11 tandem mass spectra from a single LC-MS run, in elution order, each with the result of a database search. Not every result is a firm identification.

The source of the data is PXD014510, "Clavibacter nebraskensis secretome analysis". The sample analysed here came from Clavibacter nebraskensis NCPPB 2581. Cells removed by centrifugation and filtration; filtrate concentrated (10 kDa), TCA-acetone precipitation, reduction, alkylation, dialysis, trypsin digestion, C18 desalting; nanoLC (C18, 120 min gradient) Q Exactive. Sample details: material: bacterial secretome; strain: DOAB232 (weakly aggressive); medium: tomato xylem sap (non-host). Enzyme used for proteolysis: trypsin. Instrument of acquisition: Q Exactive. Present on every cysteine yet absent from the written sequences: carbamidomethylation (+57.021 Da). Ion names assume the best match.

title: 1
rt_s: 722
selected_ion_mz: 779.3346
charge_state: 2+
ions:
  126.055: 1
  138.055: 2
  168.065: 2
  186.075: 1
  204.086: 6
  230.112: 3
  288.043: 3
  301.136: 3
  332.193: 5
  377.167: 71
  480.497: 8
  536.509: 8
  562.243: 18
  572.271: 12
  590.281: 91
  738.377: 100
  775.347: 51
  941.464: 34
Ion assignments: none
Sequence: unidentified
Neutral mass: 1556.655 Da

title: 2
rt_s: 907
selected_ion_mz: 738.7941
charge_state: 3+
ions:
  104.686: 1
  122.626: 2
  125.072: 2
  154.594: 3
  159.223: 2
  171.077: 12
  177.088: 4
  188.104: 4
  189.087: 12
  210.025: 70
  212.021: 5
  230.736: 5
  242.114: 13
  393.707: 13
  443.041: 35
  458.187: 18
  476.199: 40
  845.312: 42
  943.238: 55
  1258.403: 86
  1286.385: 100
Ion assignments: none
Sequence: none found
Neutral mass: 2213.360 Da

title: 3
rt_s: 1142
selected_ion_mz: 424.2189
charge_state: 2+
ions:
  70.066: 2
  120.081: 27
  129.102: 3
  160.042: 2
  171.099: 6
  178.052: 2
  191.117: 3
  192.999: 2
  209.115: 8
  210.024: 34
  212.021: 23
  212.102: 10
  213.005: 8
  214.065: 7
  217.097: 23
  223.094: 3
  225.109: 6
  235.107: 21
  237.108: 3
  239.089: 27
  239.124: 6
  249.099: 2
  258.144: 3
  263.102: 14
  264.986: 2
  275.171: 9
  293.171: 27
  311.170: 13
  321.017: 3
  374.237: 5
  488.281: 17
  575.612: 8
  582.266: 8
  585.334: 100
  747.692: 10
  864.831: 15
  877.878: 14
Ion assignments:
mz,ion
70.066,imm P
120.081,imm F
129.102,y1-H2O
212.102,int PN
235.107,a2
258.144,y2-NH3
263.102,b2
275.171,y2
293.171,y5++
311.170,int PNV
374.237,y3
488.281,y4
585.334,y5
Sequence: FDPNVQK, 75%; else another sequence or form, 25%
Neutral mass: 846.423 Da

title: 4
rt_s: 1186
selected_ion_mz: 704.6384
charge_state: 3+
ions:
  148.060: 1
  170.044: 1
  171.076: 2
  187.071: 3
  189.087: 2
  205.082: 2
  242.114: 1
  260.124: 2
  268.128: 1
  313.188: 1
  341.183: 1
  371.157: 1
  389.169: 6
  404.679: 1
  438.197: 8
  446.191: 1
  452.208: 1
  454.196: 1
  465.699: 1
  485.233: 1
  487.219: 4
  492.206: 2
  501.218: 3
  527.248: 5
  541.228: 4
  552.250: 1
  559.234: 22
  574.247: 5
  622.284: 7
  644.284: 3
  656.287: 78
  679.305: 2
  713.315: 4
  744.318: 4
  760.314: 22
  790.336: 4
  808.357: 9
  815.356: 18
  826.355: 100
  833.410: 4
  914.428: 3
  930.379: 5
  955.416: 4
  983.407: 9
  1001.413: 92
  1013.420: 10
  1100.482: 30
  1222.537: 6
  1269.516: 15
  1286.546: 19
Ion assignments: none
Sequence: no peptide assigned
Neutral mass: 2110.893 Da

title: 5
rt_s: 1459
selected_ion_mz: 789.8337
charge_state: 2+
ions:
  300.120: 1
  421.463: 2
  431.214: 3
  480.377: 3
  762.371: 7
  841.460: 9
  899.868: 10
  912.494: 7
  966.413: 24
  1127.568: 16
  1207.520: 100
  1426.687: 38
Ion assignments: none
Sequence: no peptide assigned
Neutral mass: 1577.653 Da

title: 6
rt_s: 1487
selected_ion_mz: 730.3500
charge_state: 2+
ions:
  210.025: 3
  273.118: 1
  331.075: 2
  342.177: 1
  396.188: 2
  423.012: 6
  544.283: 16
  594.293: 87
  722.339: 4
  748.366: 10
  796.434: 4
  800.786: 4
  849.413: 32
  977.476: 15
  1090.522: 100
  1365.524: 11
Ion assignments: none
Sequence: not identified
Neutral mass: 1458.685 Da

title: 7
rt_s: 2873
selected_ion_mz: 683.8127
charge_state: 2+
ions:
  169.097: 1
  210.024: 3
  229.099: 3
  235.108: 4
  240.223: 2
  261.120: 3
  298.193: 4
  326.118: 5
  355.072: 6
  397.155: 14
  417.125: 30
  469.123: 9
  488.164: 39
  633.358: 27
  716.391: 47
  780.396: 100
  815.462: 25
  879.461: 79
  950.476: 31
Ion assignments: none
Sequence: not identified
Neutral mass: 1365.611 Da

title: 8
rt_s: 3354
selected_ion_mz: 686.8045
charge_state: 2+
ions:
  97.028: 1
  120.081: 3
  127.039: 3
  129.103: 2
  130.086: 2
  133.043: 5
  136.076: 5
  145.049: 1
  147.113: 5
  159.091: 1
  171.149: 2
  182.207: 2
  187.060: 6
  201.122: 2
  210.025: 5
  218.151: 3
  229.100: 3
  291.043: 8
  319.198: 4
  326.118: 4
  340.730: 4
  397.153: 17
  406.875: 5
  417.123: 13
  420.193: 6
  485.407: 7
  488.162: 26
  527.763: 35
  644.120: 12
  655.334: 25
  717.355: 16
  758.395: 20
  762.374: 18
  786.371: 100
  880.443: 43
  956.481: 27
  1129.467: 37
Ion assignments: none
Sequence: no peptide assigned
Neutral mass: 1371.594 Da

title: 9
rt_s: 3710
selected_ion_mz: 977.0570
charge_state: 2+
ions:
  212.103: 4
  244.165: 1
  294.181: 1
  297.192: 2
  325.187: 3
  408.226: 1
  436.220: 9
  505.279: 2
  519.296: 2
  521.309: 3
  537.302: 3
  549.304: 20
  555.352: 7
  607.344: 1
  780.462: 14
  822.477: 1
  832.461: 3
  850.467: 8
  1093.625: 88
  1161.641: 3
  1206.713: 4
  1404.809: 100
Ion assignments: none
Sequence: unknown
Neutral mass: 1952.099 Da

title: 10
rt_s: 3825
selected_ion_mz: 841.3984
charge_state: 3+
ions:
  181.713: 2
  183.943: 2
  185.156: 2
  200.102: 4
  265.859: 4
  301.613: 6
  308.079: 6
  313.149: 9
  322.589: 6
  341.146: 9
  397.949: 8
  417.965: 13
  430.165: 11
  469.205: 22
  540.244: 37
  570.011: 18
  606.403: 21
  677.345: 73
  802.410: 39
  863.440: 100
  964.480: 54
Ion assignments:
mz,ion
200.102,int AQ
313.149,a4
341.146,b4
469.205,b5
540.244,b6
677.345,y7
863.440,y8
964.480,y9
Sequence: (-17.03)-QSAAQAGFNLIDSNSATWGADLSSK, 90%
Modifications: cyclisation to pyroglutamate on the N-terminus
Formula: C108H164N30O40
Precursor error: +0.5 ppm
Bond coverage: 6 of 24
Neutral mass: 2521.173 Da

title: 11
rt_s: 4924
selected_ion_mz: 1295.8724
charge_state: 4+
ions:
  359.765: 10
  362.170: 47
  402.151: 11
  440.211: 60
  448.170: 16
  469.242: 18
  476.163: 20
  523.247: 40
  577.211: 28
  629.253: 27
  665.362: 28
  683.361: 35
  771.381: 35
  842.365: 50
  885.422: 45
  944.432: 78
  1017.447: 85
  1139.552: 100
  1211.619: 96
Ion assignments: none
Sequence: no confident match
Neutral mass: 5179.460 Da